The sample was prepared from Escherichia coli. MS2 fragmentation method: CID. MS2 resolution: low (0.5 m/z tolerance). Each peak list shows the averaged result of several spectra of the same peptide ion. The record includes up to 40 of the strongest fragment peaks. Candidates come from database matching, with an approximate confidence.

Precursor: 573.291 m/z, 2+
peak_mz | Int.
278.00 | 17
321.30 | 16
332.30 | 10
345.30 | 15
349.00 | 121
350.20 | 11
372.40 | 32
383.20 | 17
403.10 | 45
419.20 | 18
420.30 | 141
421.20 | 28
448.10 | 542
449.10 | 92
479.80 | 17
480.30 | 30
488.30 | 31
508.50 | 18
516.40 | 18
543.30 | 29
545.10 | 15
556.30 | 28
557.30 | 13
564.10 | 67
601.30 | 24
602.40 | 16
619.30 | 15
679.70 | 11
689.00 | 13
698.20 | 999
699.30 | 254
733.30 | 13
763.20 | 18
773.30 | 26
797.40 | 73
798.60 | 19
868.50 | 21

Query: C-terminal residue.
Histidine, H.

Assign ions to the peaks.
349.00 is b4, 448.10 is b5, 449.10 is b5 13C, 564.10 is precursor-18^2+, 601.30 is y5, 698.20 is y6, 699.30 is y6 13C, 797.40 is y7, 798.60 is y7 13C, 868.50 is y8

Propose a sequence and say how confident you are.
GGYAVPAFNIH 99%

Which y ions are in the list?
y5, y6, y7 and y8.

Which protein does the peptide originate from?
D-tagatose-1,6-bisphosphate aldolase subunit GatY (gatY, P0C8J6), residues 16 to 26.

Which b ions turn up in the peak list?
b4 and b5.